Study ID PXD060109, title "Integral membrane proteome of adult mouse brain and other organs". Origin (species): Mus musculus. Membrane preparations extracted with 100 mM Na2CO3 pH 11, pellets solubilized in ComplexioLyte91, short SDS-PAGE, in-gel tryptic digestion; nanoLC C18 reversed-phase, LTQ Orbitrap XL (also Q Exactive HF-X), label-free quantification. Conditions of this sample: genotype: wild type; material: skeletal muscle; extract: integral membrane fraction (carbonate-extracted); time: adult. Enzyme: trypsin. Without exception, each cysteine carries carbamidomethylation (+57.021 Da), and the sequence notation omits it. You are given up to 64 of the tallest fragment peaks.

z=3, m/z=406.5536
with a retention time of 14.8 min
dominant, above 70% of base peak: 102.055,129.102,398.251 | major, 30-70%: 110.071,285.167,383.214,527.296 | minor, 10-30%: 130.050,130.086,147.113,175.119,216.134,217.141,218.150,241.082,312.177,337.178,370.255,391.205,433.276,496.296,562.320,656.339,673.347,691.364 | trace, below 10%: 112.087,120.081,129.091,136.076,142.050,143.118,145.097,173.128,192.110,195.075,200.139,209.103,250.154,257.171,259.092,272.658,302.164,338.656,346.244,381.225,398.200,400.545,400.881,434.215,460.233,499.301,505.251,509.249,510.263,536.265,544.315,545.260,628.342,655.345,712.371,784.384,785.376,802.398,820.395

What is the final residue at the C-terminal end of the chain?
K, lysine.

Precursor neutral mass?
From (m/z − 1.00728) × 3 we get 1216.639 Da.

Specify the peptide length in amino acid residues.
It has 10 residues.

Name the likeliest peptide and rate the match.
RQLEEESKAK
ID confidence: 99%

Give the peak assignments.
102.055 is Imm-E; 112.087 is Imm-R-NH3; 129.102 is y1-H2O; 130.086 is y1-NH3; 147.113 is y1; 200.139 is y2-H2O; 216.134 is SK internal; 217.141 is y4 2+; 218.150 is y2; 241.082 is EE-H2O internal; 257.171 is a2; 259.092 is EE internal; 272.658 is y5-H2O 2+; 285.167 is b2; 337.178 is y6-H2O 2+; 346.244 is y3; 370.255 is a3; 381.225 is b3-NH3; 398.251 is b3; 400.545 is precursor-H2O 3+; 400.881 is precursor-NH3 3+; 433.276 is y4; 499.301 is a4; 510.263 is b4-NH3; 527.296 is b4; 544.315 is y5-H2O; 562.320 is y5; 628.342 is a5; 656.339 is b5; 673.347 is y6-H2O; 691.364 is y6; 785.376 is b6; 802.398 is y7-H2O; 820.395 is y7

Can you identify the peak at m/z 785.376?
The peak at m/z 785.376 is b6: the first 6 residues (RQLEEE), charge 1+.

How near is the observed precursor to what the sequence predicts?
By calculation the m/z is 406.5543, which means an error of -1.8 ppm.